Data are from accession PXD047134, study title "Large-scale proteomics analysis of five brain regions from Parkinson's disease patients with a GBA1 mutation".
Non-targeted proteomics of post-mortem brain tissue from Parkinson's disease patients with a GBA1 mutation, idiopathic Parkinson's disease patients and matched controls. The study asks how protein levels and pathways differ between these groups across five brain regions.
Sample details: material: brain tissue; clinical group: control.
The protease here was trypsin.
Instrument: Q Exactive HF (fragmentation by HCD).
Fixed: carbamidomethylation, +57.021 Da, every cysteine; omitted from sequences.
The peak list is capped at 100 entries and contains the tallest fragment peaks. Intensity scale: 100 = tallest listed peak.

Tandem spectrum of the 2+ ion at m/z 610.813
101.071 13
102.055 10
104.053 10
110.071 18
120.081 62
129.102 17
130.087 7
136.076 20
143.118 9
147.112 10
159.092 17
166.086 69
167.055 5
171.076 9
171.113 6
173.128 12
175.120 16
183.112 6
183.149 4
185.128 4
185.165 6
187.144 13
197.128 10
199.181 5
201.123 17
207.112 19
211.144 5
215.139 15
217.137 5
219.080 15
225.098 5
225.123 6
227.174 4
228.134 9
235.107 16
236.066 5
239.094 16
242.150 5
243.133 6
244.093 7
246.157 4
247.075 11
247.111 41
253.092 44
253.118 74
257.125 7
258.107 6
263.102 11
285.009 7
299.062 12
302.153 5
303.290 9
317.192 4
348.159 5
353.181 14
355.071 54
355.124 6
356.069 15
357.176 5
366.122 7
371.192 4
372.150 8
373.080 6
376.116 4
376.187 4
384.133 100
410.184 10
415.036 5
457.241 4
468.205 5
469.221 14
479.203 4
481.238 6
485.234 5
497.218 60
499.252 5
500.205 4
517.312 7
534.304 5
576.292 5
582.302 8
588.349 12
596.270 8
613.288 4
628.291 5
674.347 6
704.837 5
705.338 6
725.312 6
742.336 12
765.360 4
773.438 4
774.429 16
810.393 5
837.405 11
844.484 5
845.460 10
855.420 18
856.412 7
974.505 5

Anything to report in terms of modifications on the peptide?
No, nothing to report.

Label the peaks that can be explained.
- y1 +F, 166.086
- y2 +S, 253.118
- b2 +EL, 243.133
- b3 +Q, 371.192
- b4 +Q, 499.252
- b5 +E, 628.291
- b6 +N, 742.336
- b7 +I, 855.420
- y2-H2O, 235.107
- b2-H2O, 225.123
- b3-H2O, 353.181
- b4-H2O, 481.238
- b6-NH3, 725.312
- b7-H2O, 837.405
- a1, 102.055
- a2, 215.139
- int ENI, 357.176
- int QEN, 372.150
- int QENI, 485.234
- imm(Q), 101.071
- imm(F), 120.081

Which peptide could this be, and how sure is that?
ELQQENIISF
Conf.: 99%

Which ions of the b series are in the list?
b2, b3, b4, b5, b6 and b7.

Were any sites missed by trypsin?
The peptide contains none.

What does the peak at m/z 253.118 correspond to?
The peak at m/z 253.118 is assigned to y2, which represents the last 2 residues (SF), charge 1+.

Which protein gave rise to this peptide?
Amphiphysin (AMPH, P49418), residues 314 to 323.